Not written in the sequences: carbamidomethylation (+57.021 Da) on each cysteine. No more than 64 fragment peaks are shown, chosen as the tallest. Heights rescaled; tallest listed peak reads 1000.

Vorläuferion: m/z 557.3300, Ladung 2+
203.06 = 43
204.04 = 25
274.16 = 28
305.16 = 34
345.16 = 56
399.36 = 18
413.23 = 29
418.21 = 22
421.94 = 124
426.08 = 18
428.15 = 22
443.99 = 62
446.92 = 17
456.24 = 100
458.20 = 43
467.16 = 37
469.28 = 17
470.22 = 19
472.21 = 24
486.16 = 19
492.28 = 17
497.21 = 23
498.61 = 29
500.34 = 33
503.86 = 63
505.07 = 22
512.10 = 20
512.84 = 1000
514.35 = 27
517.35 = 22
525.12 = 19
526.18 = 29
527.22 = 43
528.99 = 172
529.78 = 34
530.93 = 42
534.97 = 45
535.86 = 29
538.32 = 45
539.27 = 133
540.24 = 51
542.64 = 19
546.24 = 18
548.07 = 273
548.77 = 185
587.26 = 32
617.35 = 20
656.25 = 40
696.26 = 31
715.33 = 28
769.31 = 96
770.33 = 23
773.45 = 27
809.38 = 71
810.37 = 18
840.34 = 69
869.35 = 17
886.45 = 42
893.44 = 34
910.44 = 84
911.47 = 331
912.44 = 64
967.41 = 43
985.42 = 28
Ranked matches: {"ALTIQEIAALA": "99%"}
Modifications: none; Chemical formula: C50H88N12O16; Precursor mass error: +1.2 ppm; Intensity explained: 27%; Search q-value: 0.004; Precursor neutral mass: 1112.645 Da; Order not shown by the fragments: A1-I4, L10-A11
Peaks accounted for:
  203.06 y2
  274.16 y3
  345.16 y4
  458.20 y5
  527.22 b5
  548.07 precursor-H2O^2
  587.26 y6
  656.25 b6
  715.33 y7
  769.31 b7
  770.33 b7 iso1
  840.34 b8
  893.44 b9-H2O
  911.47 b9

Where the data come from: Sample details: run type: standard; material: synthetic tryptic peptide pool. Precursors were fragmented using CID; instrument: Orbitrap Fusion ETD. MS2 resolution: low (0.5 m/z tolerance). The peptides are synthetic standards.